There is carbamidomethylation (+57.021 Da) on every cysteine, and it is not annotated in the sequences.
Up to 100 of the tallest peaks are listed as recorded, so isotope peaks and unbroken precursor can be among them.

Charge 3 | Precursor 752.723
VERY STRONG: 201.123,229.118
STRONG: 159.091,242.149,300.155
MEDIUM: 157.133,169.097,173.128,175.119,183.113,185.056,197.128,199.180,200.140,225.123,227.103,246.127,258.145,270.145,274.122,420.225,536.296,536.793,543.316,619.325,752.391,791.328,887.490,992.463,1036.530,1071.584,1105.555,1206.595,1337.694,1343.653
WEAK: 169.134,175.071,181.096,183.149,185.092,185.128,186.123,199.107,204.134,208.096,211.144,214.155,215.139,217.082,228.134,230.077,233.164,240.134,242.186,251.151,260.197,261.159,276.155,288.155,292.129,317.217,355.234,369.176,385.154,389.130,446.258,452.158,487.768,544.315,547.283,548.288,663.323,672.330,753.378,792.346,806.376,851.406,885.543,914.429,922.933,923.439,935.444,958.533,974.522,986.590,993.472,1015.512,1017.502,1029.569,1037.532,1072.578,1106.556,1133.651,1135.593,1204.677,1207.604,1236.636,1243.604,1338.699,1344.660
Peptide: LQLCYQLTTVGKFEEAVEK (prob. 0.90)
Modified residues: only the fixed ones
Cleavages seen: 11 of 18
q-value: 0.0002
Protein's organism: Homo sapiens
Order not fixed by the main ion series: L1-Q2, C4-Q6, G11-K12, F13-E14, A16-V17, E18-K19
Annotation:
y2 276.155
y4 446.258
y5(2+) 288.155
y7 851.406
y9 1036.530
y10 1135.593
y11 1236.636
y12 1337.694
b2 242.149
b3 355.234
b6 806.376
y2-H2O 258.145
b2-NH3 225.123
a2 214.155
y9 iso1 1037.532
y12 iso1 1338.699
Probably mixed in: DLALSEGDIHTLGCGVAQCLK (3+, m/z 753.03): b2 229.118, y2 260.197, b3 300.155, y3 420.225, y4 548.288, y5 619.325, y8 935.444, y9 992.463, y11 1206.595, y12 1343.653

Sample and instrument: Sample organism: Homo sapiens. Sample conditions: strain: UM-UC-3; material: cultured cells; genotype: HDAC5 overexpression (lentiviral); health: urothelial carcinoma; medium: DMEM GlutaMAX with 10% fetal calf serum. Enzyme: trypsin. Instrument = Q Exactive; fragmentation = HCD.